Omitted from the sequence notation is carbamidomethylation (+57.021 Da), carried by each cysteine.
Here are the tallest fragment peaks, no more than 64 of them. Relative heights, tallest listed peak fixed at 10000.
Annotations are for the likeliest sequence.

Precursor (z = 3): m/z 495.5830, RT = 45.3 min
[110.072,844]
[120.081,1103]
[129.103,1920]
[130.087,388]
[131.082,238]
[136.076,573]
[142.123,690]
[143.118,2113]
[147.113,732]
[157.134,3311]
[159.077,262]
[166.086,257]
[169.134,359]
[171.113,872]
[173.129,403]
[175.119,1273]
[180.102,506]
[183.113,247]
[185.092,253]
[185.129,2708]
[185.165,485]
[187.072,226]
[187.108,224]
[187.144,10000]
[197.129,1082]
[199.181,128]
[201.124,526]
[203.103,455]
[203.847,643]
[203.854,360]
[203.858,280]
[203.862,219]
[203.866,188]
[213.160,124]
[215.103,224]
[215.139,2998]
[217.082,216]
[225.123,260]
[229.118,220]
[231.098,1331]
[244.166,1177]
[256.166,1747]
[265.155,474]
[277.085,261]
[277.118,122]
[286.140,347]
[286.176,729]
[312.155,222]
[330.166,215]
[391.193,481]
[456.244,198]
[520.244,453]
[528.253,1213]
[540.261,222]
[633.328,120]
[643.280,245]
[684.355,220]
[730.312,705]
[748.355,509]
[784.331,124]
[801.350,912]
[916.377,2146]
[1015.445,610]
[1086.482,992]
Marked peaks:
imm H 110.072
AS-CO internal 131.082
AV-CO internal 143.118
IA-CO internal 157.134
AS internal 159.077
AV internal 171.113
y1 175.119
IA internal 185.129
DA internal 187.072
VD-CO internal 187.108
a2 187.144
b2-H2O 197.129
VD internal 215.103
b2 215.139
SE internal 217.082
AIA internal 256.166
AVD internal 286.140
b3 286.176
y3 391.193
y4 528.253
y5 643.280
y6 730.312
y7-NH3 784.331
y7 801.350
y8 916.377
y9 1015.445
y10 1086.482
Rank 1: TIAIAVDASDHSER
Reliability: 99%
PTMs: none
Molecular formula: C61H101N19O24
Share of listed intensity explained: 69%
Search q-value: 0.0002
Neutral mass: 1483.727 Da

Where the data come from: Cleavage enzyme: trypsin. Spectra were acquired on Q Exactive.